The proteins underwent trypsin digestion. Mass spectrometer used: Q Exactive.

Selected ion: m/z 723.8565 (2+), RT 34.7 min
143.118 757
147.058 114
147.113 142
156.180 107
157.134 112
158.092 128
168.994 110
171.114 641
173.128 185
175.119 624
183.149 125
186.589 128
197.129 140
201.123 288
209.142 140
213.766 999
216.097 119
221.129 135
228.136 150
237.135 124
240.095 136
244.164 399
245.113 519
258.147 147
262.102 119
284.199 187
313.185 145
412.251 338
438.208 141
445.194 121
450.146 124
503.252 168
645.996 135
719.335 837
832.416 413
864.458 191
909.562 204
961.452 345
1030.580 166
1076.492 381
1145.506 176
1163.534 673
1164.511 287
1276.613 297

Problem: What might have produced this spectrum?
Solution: AVLSDEISEEQAR, probability 0.99

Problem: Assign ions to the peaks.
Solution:
y_1: 175.119
y_4: 503.252
y_6: 719.335
y_7: 832.416
y_8: 961.452
y_9: 1076.492
y_10: 1163.534
y_11: 1276.613
b_2: 171.114
b_3: 284.199
y_1-NH3: 158.092
y_10-H2O: 1145.506
a_2: 143.118
int. LS-CO: 173.128
int. LS: 201.123
int. LSDE: 445.194

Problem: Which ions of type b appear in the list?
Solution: b2 and b3.

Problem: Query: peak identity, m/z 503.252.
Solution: The annotation at m/z 503.252 is y_4, which stands for the last 4 residues (EQAR), charge 1+.

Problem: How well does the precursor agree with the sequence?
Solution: With a calculated m/z of 723.8572, the error comes to -0.9 ppm.